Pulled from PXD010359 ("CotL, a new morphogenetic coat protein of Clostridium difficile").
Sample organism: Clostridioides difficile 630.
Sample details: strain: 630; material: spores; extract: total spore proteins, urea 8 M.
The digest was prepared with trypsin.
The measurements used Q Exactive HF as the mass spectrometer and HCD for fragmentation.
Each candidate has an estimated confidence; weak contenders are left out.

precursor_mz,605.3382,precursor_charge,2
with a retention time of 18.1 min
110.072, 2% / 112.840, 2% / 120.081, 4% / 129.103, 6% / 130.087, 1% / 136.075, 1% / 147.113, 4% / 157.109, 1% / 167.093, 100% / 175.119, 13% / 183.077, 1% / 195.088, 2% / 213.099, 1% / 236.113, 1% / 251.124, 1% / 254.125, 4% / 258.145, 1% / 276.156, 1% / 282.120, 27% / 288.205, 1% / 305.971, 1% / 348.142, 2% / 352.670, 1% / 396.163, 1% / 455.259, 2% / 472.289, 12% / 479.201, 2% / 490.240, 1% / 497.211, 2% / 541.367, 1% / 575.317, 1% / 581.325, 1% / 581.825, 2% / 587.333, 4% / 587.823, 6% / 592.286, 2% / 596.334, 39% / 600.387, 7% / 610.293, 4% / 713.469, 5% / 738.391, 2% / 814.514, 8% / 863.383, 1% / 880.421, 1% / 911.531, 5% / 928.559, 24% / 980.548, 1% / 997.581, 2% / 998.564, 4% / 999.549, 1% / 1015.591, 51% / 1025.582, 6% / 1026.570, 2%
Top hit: H[+57.0215]SNTIKPSIR
Estimated confidence: more likely than not
Not ruled out: [+57.0215]-HSNTIKPSIR - less likely
The peaks do not settle the modification site.
Source protein: (R)-2-hydroxyisocaproyl-CoA dehydratase beta subunit (hadC, Q5U923)
Location: 184-193
Organism: Clostridioides difficile
Precursor neutral mass: 1208.662 Da
Interpreted peaks, taking the likeliest candidate:
mz,ion
110.072,imm(H)
157.109,y1-H2O+
167.093,a1+
175.119,y1+
254.125,a2+
282.120,b2+
288.205,y2+
396.163,b3+
455.259,y4-NH3+
472.289,y4+
479.201,b4-H2O+
497.211,b4+
592.286,b5-H2O+
596.334,precursor-H2O++
600.387,y5+
610.293,b5+
713.469,y6+
738.391,b6+
814.514,y7+
911.531,y8-NH3+
928.559,y8+
997.581,y9-H2O+
998.564,y9-NH3+
1015.591,y9+